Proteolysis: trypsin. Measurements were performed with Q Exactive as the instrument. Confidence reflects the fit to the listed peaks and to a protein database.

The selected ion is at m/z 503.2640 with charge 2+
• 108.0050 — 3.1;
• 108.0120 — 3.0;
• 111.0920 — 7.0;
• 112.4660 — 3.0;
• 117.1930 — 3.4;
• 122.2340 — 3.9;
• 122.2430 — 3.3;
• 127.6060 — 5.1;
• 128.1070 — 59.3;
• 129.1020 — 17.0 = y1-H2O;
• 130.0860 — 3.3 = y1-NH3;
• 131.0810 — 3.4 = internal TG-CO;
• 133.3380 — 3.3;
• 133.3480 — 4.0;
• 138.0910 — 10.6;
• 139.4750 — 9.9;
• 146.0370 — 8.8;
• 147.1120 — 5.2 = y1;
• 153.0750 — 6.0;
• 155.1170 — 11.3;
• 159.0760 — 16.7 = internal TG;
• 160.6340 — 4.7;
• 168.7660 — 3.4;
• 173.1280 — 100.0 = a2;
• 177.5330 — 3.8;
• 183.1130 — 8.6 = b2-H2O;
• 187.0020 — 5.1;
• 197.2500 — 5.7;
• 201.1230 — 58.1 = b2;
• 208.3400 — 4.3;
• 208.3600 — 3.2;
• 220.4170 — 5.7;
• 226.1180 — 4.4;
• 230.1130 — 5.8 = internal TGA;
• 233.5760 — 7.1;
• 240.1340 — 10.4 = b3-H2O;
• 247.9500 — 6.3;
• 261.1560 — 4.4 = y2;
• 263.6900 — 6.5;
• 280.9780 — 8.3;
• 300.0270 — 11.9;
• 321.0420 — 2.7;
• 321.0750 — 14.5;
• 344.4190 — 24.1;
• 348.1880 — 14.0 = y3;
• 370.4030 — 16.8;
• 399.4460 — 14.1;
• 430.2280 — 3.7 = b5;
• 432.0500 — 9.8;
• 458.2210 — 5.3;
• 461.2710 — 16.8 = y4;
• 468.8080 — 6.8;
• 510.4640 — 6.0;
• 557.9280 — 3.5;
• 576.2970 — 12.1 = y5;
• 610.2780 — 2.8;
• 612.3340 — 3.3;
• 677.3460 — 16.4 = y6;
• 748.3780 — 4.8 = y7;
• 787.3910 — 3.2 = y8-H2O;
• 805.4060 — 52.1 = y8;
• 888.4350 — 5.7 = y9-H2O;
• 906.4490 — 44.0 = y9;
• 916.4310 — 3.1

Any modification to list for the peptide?
No, nothing to report.

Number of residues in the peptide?
The peptide is 10 residues long.

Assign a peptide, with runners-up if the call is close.
VTGATDLSNK
Probability: 99%

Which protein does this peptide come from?
Alanine--tRNA ligase (alaS, Q8X3W8, Escherichia coli), residues 270 to 279.

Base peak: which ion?
The ion a2 gives the peak at m/z 173.1280; it corresponds to the first 2 residues (VT), charge 1+, minus CO.

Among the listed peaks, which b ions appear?
b2 and b5.

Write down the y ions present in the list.
y1, y2, y3, y4, y5, y6, y7, y8 and y9.